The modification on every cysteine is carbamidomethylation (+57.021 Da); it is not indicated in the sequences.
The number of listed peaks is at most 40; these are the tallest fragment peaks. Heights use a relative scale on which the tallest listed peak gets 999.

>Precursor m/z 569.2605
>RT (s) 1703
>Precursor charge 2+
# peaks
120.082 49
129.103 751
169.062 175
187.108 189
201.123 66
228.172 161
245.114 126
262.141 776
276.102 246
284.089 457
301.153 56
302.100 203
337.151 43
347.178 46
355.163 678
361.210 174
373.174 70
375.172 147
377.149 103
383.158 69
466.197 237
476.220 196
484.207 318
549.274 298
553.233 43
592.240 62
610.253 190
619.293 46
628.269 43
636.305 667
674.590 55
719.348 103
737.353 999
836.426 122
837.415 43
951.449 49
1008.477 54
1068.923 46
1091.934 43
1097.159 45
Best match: EGDVTSGMVKD, 99%
Formula: C45H76N12O20S
Monoisotopic mass: 1136.5020 Da
Precursor mass error: +3.9 ppm
Matched intensity: 65%
Measured neutral mass: 1136.506 Da
Interpreted peaks:
m/z 262.14: y2
m/z 361.21: y3
m/z 549.27: y5
m/z 636.31: y6
m/z 737.35: y7
m/z 836.43: y8
m/z 951.45: y9
m/z 1008.48: y10
m/z 302.10: b3
m/z 245.11: y2-NH3
m/z 719.35: y7-H2O
m/z 169.06: b2-H2O
m/z 284.09: b3-H2O
m/z 383.16: b4-H2O
m/z 484.21: b5-H2O
m/z 201.12: int(VT)
m/z 228.17: int(VK)
m/z 276.10: int(SGM)
m/z 373.17: int(GDVT)
m/z 375.17: int(SGMV)
m/z 377.15: int(TSGM)

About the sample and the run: The sample material stems from Homo sapiens. Fragmented using HCD.